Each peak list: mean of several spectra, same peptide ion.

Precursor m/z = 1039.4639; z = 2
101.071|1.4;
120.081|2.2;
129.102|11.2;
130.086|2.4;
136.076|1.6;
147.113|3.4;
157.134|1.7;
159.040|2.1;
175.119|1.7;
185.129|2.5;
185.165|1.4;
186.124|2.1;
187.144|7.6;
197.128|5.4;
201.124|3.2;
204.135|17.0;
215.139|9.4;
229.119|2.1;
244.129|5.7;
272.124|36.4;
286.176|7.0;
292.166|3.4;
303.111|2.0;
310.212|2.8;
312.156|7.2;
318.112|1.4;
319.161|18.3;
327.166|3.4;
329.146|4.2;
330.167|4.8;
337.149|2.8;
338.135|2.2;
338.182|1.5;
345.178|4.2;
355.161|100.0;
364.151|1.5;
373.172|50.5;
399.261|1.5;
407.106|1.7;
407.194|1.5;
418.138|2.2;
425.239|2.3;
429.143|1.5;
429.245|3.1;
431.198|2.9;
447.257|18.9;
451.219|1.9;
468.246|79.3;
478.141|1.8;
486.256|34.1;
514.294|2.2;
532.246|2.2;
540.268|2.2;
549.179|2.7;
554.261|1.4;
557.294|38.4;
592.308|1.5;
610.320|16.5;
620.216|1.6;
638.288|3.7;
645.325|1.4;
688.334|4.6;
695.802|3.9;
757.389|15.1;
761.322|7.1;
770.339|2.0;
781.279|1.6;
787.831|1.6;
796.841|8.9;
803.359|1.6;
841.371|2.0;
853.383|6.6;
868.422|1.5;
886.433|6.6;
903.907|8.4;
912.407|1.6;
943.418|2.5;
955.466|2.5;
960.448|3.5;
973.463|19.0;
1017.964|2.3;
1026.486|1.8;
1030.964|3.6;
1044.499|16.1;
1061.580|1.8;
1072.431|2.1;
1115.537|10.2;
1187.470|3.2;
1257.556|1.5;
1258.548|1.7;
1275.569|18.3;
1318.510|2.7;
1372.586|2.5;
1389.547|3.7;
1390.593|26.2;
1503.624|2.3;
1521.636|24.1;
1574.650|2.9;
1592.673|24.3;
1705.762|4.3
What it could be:
  [Carbamyl]-DITLAMDC[Carbamidomethyl]AASEFYKDGK | almost certain
Calculated monoisotopic mass: 2076.9132 Da; Protein: Enolase (eno, P0A6P9); Location: 240-257; Species: Escherichia coli
Peak annotations:
m/z 120.081: immonium F
m/z 129.102: y1-H2O
m/z 130.086: y1-NH3
m/z 136.076: immonium Y
m/z 147.113: y1
m/z 157.134: int(LA-CO)
m/z 159.040: b1
m/z 185.129: int(LA)
m/z 186.124: y2-H2O
m/z 187.144: int(IT-CO)
m/z 197.128: int(IT-H2O)
m/z 204.135: y2
m/z 215.139: int(IT)
m/z 244.129: a2
m/z 272.124: b2
m/z 286.176: int(TLA)
m/z 292.166: int(YK)
m/z 303.111: int(C[Carbamidomethyl]AA)
m/z 318.112: int(AMD)
m/z 319.161: y3
m/z 345.178: a3
m/z 355.161: b3-H2O
m/z 364.151: int(SEF)
m/z 373.172: b3
m/z 399.261: int(ITLA)
m/z 407.106: int(MDC[Carbamidomethyl])
m/z 407.194: int(YKD)
m/z 418.138: int(DC[Carbamidomethyl]AA)
m/z 429.245: y4-H2O
m/z 431.198: int(LAMD)
m/z 447.257: y4
m/z 468.246: b4-H2O
m/z 478.141: int(AMDC[Carbamidomethyl])
m/z 486.256: b4
m/z 554.261: int(FYKD)
m/z 557.294: b5
m/z 592.308: y5-H2O
m/z 610.320: y5
m/z 638.288: y11^2+
m/z 688.334: b6
m/z 695.802: y12^2+
m/z 757.389: y6
m/z 761.322: y13^2+
m/z 787.831: y14-H2O^2+
m/z 796.841: y14^2+
m/z 803.359: b7
m/z 853.383: y15^2+
m/z 868.422: y7-H2O
m/z 886.433: y7
m/z 903.907: y16^2+
m/z 960.448: y17^2+
m/z 973.463: y8
m/z 1026.486: y9-H2O
m/z 1044.499: y9
m/z 1115.537: y10
m/z 1257.556: y11-H2O
m/z 1258.548: y11-NH3
m/z 1275.569: y11
m/z 1372.586: y12-H2O
m/z 1390.593: y12
m/z 1503.624: y13-H2O
m/z 1521.636: y13
m/z 1574.650: y14-H2O
m/z 1592.673: y14
m/z 1705.762: y15

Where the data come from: Source species: Escherichia coli. Fragmentation was carried out by HCD.